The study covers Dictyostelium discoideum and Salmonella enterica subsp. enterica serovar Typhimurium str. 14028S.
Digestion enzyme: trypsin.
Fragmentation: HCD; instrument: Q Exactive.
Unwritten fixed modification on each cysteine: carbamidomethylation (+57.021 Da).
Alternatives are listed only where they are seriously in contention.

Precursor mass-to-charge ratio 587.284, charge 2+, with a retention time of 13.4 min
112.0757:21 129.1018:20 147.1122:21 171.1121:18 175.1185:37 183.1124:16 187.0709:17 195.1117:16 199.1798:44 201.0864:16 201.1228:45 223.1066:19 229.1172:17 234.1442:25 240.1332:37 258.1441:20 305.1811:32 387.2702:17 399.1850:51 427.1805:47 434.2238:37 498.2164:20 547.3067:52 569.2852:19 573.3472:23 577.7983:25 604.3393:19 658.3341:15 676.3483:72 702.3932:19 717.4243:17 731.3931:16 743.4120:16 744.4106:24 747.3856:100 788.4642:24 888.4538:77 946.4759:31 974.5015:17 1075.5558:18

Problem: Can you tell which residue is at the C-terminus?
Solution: Residue: lysine (K).

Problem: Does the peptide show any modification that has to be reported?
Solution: Affirmative: cyclisation to pyroglutamate on the N-terminus.

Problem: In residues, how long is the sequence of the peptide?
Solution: 11 residues in total.

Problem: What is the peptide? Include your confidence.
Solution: (-17.03)-QSDLAEIEASK (0.99)

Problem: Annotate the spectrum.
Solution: 747.39 y7 | 676.35 y6 | 547.31 y5 | 399.19 a4 | 427.18 b4 | 434.22 y4 | 305.18 y3 | 234.14 y2 | 147.11 y1 | 129.10 y1-H2O | 498.22 b5 | 658.33 y6-H2O

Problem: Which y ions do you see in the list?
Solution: y1, y2, y3, y4, y5, y6 and y7.

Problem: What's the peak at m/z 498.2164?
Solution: m/z: 498.2164 | Ion: b5 | Description: the first 5 residues (QSDLA), charge 1+